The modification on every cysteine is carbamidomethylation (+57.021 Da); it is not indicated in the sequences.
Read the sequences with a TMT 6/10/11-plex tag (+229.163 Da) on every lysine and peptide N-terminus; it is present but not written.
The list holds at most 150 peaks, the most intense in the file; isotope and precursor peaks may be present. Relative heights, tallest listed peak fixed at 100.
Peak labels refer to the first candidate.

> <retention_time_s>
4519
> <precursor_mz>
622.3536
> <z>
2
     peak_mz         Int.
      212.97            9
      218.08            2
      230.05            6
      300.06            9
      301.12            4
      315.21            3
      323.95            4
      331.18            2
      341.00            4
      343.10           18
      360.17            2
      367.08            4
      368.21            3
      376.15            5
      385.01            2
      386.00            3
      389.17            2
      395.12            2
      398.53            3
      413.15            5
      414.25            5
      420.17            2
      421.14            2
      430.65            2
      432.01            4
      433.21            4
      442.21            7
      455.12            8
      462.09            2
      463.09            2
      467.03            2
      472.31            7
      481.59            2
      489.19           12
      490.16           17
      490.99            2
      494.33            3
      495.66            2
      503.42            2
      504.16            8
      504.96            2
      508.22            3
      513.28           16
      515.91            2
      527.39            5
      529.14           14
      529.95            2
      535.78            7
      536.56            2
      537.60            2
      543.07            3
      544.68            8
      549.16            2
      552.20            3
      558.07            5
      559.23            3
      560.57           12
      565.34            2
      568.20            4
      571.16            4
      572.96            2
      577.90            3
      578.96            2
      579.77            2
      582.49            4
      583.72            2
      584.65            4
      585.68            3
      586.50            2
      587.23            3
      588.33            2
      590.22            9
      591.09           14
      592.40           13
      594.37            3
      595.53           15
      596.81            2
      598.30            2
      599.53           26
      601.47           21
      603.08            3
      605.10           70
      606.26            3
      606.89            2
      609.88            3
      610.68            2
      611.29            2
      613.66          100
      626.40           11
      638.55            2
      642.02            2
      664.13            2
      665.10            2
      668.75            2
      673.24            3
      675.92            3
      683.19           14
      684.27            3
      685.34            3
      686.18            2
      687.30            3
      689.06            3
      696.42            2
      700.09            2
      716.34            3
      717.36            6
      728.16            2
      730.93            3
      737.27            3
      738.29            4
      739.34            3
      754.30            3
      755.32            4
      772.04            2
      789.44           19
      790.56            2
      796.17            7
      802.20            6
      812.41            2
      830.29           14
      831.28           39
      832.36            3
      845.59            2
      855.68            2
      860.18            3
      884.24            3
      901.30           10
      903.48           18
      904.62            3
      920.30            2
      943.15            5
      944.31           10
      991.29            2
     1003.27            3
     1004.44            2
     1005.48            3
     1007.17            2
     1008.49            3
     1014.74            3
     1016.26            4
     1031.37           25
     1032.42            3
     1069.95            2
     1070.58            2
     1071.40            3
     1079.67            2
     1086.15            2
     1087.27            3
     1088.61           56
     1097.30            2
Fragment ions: 212.97 is y2 +GH; 341.00 is y3 +Q; 455.12 is y4 +N; 901.30 is y8; 343.10 is b1 +L; 442.21 is b2 +V; 513.28 is b3 +A; 626.40 is b4 +L; 789.44 is b5 +Y; 903.48 is b6 +N; 1088.61 is b8 +QG; 315.21 is a1; 613.66 is prec-H2O++; 790.56 is b5 M+1; 904.62 is b6 M+1
Ranked matches:
- LVALYNQGH [99%]
Molecular formula: C54[13C]4H91N14[15N]O15
Theoretical neutral mass: 1242.6924 Da
Intensity explained: 29%
Bonds covered: 8 of 8
Species: Mus musculus
Specificity: one end was not made by the enzyme

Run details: Biological source: Mus musculus. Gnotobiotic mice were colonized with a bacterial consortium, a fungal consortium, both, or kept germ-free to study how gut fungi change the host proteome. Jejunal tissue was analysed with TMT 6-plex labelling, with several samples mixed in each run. Jejunal tissue lysed by bead-beating, trypsin digested, TMT 6-plex labelled, C18 nanoLC 120 min gradient, Orbitrap Fusion Lumos with MS2 and MS3 (SPS) acquisition. Sample conditions: material: jejunal tissue. Protease: trypsin. Acquired on Orbitrap Fusion Lumos with CID. Expect fragment mass errors of up to 0.5 m/z.